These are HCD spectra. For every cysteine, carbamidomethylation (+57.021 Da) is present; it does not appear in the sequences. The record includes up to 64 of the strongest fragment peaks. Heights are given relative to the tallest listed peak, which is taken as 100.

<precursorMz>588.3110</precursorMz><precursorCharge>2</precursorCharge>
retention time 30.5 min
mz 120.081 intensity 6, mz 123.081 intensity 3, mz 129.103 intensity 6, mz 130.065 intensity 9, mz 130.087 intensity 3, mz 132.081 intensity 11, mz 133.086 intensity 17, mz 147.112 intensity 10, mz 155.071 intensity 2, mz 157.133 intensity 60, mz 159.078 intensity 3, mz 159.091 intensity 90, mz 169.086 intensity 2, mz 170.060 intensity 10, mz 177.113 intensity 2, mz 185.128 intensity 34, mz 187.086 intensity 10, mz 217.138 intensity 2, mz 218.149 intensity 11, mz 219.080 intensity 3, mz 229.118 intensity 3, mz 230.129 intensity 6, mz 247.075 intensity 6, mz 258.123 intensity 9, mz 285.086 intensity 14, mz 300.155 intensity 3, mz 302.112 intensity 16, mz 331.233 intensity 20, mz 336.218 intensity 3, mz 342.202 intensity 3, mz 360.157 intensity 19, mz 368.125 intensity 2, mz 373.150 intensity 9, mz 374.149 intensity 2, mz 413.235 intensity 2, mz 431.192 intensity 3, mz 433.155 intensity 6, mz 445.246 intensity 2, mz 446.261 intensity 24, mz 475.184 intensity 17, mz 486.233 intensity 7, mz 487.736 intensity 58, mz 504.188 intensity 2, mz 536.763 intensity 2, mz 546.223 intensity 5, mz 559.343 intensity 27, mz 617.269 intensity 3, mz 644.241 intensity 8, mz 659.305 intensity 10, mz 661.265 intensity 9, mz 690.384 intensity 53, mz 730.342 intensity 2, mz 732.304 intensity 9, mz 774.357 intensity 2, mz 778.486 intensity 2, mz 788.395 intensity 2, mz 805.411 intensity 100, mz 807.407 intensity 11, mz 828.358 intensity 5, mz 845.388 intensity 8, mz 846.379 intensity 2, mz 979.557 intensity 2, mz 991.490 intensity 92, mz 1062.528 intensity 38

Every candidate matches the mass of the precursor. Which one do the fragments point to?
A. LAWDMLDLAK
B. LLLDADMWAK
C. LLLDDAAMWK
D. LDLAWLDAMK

A
Matched b and y ions: 13 for A, 3 for B, 2 for C and 5 for D.

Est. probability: 99%
Peak identities: 129.103 -> y1-H2O, 130.087 -> y1-NH3, 147.112 -> y1, 157.133 -> a2, 159.091 -> W immonium, 185.128 -> b2, 218.149 -> y2, 219.080 -> internal-DM-CO, 229.118 -> internal-LD, 230.129 -> internal-AW-CO, 247.075 -> internal-DM, 258.123 -> internal-AW, 300.155 -> internal-DLA, 302.112 -> internal-WD, 331.233 -> y3, 342.202 -> internal-LDL, 360.157 -> internal-DML, 373.150 -> internal-AWD, 433.155 -> internal-WDM, 446.261 -> y4, 475.184 -> internal-DMLD, 486.233 -> b4, 487.736 -> y8-NH3 2+, 504.188 -> internal-AWDM, 559.343 -> y5, 617.269 -> b5, 690.384 -> y6, 805.411 -> y7, 845.388 -> b7, 991.490 -> y8, 1062.528 -> y9